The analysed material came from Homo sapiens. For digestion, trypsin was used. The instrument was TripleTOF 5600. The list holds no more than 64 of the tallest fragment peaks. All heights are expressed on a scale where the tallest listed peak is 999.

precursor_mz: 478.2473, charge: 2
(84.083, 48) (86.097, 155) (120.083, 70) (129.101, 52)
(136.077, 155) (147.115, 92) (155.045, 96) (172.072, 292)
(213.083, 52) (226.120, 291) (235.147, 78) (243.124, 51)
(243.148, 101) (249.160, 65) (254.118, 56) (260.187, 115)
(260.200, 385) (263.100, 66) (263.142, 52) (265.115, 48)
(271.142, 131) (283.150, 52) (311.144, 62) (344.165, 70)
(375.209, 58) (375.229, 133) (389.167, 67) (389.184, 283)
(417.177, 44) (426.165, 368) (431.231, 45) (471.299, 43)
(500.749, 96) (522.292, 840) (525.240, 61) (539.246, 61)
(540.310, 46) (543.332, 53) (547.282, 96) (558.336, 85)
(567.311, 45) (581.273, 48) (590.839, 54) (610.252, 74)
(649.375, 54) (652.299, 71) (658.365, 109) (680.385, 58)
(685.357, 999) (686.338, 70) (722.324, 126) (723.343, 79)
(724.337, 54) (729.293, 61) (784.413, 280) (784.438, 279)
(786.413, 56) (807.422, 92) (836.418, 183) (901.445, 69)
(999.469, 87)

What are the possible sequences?
#1 GNVYFDLK - secure

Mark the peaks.
  685.357 y5
  522.292 y4
  260.200 y2
  426.165 int YFD
  172.072 b2
  784.413 y6
  86.097 L/I immonium
  136.077 Y immonium
  375.229 y3
  271.142 b3
  243.148 a3
  155.045 b2-NH3
  147.115 y1
  235.147 int VY-CO
  120.083 F immonium
  525.240 int VYFD
  254.118 b3-NH3
  263.142 int VY
  581.273 b5
  417.177 b4-NH3

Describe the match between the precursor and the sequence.
The m/z calculates to 478.2478, so the error is -1.1 ppm.

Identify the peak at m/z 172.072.
m/z 172.072 corresponds to b2, i.e. the first 2 residues (GN), charge 1+.